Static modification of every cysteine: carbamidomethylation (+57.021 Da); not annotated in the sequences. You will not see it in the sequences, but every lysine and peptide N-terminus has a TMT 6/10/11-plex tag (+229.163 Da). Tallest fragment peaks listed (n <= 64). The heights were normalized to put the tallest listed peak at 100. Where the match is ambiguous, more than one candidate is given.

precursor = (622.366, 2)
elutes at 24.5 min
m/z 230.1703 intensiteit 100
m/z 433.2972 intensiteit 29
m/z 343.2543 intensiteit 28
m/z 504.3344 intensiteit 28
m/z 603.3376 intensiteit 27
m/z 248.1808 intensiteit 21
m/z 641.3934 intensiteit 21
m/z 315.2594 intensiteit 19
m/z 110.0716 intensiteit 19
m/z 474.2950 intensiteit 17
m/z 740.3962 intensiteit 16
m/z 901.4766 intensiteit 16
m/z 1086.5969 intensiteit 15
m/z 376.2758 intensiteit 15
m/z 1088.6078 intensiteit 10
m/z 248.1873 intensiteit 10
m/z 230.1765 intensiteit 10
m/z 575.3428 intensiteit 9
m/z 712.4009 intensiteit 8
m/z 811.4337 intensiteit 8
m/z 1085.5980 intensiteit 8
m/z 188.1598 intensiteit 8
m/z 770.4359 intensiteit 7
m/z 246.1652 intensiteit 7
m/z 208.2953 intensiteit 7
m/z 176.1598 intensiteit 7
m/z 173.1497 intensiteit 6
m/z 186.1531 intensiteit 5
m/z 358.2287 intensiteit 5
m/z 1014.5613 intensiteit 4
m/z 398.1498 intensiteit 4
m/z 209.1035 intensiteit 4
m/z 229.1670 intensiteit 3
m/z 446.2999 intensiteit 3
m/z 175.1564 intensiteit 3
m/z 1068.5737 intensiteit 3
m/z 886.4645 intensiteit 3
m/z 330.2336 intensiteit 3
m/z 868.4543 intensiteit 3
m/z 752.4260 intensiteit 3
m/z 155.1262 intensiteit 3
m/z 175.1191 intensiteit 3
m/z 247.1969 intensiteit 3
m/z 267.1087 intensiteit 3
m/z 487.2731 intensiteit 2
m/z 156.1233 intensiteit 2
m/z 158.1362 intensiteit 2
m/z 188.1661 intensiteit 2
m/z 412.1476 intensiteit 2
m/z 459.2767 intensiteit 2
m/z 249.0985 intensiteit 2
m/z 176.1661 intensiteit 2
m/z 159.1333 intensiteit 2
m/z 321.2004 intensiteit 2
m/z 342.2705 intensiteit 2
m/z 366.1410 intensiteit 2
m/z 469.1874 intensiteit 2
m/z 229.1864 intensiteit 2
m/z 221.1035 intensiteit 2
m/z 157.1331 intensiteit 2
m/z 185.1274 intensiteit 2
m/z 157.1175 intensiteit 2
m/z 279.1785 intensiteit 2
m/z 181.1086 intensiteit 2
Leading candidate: IMEHAGK
Chance of being right: 99%
Also possible: none
Modified residues: only the fixed ones | Molecular formula: C49[13C]8H96N12[15N]2O14S | Theoretical neutral mass: 1242.7160 Da | Explained intensity: 69% | Cleavages seen: 6 of 6 | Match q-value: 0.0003 | Residues whose order the peaks leave open: none
Annotated peaks: imm. H at 110.0716; HA-28 internal at 181.1086; HA internal at 209.1035; whole tag at 230.1703; EH-18 internal at 249.0985; EH internal at 267.1087; a1 at 315.2594; y4^2 at 321.2004; b1 at 343.2543; y1 at 376.2758; MEH internal at 398.1498; y2 at 433.2972; a2 at 446.2999; MEHA internal at 469.1874; b2 at 474.2950; y3 at 504.3344; a3 at 575.3428; b3 at 603.3376; y4 at 641.3934; a4 at 712.4009; b4 at 740.3962; y5-18 at 752.4260; y5 at 770.4359; b5 at 811.4337; b6 at 868.4543; y6 at 901.4766

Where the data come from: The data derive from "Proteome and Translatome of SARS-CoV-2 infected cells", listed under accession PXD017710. Material from Homo sapiens was analysed. Human cells were infected with SARS-CoV-2 and their proteome and translatome were profiled at 2, 6, 10 and 24 hours after infection. Samples were multiplexed with TMT labelling, with a bridge channel of control sample, and the pooled multiplex was fractionated by high-pH reversed-phase chromatography. Experimental condition: run type: fraction series; material: cells; fraction: 5. Cleaved with trypsin. For these measurements the instrument was Q Exactive HF and fragmentation was done by HCD.